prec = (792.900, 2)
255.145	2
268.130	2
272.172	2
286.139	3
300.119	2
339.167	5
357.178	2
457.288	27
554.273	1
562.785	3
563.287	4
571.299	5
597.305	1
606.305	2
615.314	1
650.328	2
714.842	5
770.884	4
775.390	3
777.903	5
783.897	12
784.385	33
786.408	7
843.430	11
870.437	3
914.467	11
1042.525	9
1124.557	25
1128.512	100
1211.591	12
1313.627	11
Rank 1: [+42.0106]-AATASPGAGRMDGKPR [0.90]
Molecular formula: C64H109N23O22S
Monoisotopic mass: 1583.7838 Da
Matched intensity: 79%
Cleavages seen: 5 of 15
Protein match: Mitochondrial 2-oxoglutarate/malate carrier protein (Slc25a11, Q9CR62)
Location: 2-17
Species: Mus musculus
Observed mass: 1583.785 Da
Residues whose order the peaks leave open: A1-T3, P6-D12, G13-K14, P15-R16
Fragment annotation: [(255.145, "y2-NH3"), (268.130, "b3-H2O"), (272.172, "y2"), (286.139, "b3"), (339.167, "b4-H2O"), (357.178, "b4"), (457.288, "y4"), (562.785, "y11-NH3²⁺"), (571.299, "y11²⁺"), (606.305, "y12-NH3²⁺"), (650.328, "y13²⁺"), (783.897, "prec-H2O²⁺"), (784.385, "prec-NH3²⁺"), (1124.557, "y11-NH3"), (1128.512, "b12"), (1211.591, "y12-NH3"), (1313.627, "b14")]

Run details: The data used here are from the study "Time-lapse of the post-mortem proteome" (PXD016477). The sample derives from Mus musculus. Recorded for this sample: strain: CBB6F1; material: mandible (dentary); genotype: wild type; treatment: post-mortem at 21 °C; time: 24 h post-mortem. Enzyme: trypsin. What were the spectra measured on? Q Exactive.